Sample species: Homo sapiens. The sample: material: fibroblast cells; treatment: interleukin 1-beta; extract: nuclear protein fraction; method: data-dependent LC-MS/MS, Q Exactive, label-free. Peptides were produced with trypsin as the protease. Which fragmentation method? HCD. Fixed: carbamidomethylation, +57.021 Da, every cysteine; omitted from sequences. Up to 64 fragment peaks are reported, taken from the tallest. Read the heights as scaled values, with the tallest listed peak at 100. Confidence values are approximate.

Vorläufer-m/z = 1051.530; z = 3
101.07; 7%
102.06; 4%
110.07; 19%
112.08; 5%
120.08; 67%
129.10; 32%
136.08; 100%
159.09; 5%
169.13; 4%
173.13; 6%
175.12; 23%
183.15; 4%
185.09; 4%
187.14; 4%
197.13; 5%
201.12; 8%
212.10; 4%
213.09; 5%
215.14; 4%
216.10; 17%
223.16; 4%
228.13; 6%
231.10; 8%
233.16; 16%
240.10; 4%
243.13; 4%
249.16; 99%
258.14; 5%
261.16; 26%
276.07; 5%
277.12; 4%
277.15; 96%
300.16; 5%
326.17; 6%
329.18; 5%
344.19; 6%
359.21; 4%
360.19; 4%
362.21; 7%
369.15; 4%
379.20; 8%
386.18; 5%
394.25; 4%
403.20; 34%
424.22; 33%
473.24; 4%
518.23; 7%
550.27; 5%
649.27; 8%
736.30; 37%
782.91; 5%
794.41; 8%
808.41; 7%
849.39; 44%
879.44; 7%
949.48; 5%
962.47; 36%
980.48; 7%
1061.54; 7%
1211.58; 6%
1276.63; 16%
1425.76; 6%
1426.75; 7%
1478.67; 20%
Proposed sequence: YLFLTELSQVQTHISDTNVILSMDNNR as its M+1 isotope [high, 90%]
Modified residues: none; Elemental formula: C137H219N37O46S; Theoretical neutral mass: 3150.5656 Da; Cleavages seen: 12 of 26; Protein match: Keratin, type II cytoskeletal 1b (KRT77, Q7Z794); Protein positions: 301-327; Taxon: Homo sapiens
Marked peaks: 101.07 = immonium Q, 102.06 = immonium E, 110.07 = immonium H, 120.08 = immonium F, 136.08 = immonium Y, 173.13 = int(LS-CO), 175.12 = y(1), 187.14 = int(LT-CO), 197.13 = int(LT-H2O), 201.12 = int(LS), 213.09 = int(TE-H2O), 215.14 = int(LT), 216.10 = int(SQ), 228.13 = int(QV), 231.10 = int(TE), 233.16 = int(LF-CO), 243.13 = int(EL), 249.16 = a(2), 261.16 = int(LF), 277.15 = b(2), 329.18 = int(LSQ), 362.21 = int(FLT), 386.18 = y(3)-NH3, 403.20 = y(3), 424.22 = b(3), 518.23 = y(4), 649.27 = y(5), 736.30 = y(6), 849.39 = y(7), 962.47 = y(8), 980.48 = b(17)-NH3 2+, 1061.54 = y(9), 1276.63 = y(11), 1478.67 = y(13)